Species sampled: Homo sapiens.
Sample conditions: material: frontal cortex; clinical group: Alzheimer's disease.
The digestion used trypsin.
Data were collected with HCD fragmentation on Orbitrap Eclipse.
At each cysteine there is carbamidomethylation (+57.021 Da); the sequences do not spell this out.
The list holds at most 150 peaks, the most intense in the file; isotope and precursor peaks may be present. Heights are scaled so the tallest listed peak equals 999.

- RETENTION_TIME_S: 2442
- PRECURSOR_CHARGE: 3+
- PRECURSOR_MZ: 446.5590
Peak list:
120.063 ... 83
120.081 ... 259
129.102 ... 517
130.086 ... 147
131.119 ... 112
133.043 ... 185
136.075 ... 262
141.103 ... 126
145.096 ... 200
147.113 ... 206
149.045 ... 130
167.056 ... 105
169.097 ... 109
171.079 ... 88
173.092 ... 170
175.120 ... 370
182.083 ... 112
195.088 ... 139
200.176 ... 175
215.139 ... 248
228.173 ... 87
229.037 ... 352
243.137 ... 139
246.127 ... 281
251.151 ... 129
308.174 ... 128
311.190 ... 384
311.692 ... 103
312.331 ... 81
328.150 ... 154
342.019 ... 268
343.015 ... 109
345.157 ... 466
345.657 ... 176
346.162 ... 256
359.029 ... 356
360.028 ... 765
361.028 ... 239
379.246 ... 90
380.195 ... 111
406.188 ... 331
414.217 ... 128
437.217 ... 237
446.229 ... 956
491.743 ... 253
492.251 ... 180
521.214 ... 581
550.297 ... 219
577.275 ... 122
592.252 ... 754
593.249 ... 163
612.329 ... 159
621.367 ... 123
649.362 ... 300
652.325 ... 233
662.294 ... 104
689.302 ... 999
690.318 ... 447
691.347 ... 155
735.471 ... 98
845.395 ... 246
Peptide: IEIHGVPADCAR [very high]
Modifications: only the fixed ones; Chemical formula: C56H92N18O18S; Monoisotopic mass: 1336.6558 Da; Explained intensity: 37%; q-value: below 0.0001; Protein match: 1-phosphatidylinositol 4,5-bisphosphate phosphodiesterase delta-3 (PLCD3, Q8N3E9)
Labelled peaks: 133.043 [C(cam) immonium] | 175.120 [y1] | 195.088 [y3-17^2] | 215.139 [a2] | 243.137 [b2] | 308.174 [IHG internal] | 345.157 [y6^2] | 345.657 [y6^2 iso1] | 380.195 [EIH internal] | 406.188 [y3] | 437.217 [EIHG internal] | 521.214 [y4] | 550.297 [b5] | 592.252 [y5] | 649.362 [b6] | 689.302 [y6] | 845.395 [y8]